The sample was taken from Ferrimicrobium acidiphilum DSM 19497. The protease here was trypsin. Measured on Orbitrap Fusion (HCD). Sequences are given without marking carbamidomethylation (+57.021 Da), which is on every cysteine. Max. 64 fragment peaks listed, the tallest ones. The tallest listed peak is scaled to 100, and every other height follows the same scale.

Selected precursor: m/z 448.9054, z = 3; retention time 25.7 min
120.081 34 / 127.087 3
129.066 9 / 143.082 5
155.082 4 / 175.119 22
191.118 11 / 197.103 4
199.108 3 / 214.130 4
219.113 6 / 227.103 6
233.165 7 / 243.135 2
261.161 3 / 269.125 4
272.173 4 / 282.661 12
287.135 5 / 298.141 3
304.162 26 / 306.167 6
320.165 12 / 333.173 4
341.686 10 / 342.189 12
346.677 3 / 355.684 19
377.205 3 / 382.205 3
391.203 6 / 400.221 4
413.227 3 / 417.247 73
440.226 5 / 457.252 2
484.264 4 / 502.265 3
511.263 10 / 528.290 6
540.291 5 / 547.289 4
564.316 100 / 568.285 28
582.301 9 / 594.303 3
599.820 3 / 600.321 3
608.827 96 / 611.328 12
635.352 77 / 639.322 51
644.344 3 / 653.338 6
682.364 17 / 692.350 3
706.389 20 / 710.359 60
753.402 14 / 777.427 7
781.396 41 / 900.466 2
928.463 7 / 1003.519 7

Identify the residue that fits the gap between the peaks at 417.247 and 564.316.
The peaks are 147.069 apart, matching phenylalanine (F) with residue mass 147.068.

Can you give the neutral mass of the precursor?
Neutral mass: 1343.694 Da; formula: (m/z − 1.00728) × 3.

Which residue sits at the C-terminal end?
Arginine, written R.

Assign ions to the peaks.
* 175.119 = y(1) +R
* 304.162 = y(2) +E
* 417.247 = y(3) +L
* 564.316 = y(4) +F
* 282.661 = y(4)²⁺
* 635.352 = y(5) +A
* 706.389 = y(6) +A
* 777.427 = y(7) +A
* 1003.519 = y(9) +PE
* 502.265 = y(9)²⁺
* 608.827 = y(11)²⁺ +GR
* 644.344 = y(12)²⁺ +A
* 129.066 = b(2) +GA
* 342.189 = b(4) +GR
* 568.285 = b(6) +PE
* 639.322 = b(7) +A
* 320.165 = b(7)²⁺
* 710.359 = b(8) +A
* 355.684 = b(8)²⁺
* 781.396 = b(9) +A
* 391.203 = b(9)²⁺
* 928.463 = b(10) +F
* 287.135 = y(2)-NH3
* 400.221 = y(3)-NH3
* 547.289 = y(4)-NH3
* 599.820 = y(11)-H2O²⁺
* 692.350 = b(8)-H2O
* 346.677 = b(8)-H2O²⁺
* 540.291 = a(6)
* 611.328 = a(7)
* 682.364 = a(8)
* 753.402 = a(9)
* 900.466 = a(10)
* 143.082 = internal AA
* 191.118 = internal AF-CO
* 199.108 = internal PE-CO
* 214.130 = internal GR
* 219.113 = internal AF
* 227.103 = internal PE
* 233.165 = internal FL-CO
* 243.135 = internal LE
* 261.161 = internal FL
* 298.141 = internal PEA
* 440.226 = internal GRPE
* 120.081 = F immonium
* 600.321 = y(11)-H2O²⁺+i

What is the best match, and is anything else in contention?
GAGRPEAAAFLER, probability 99%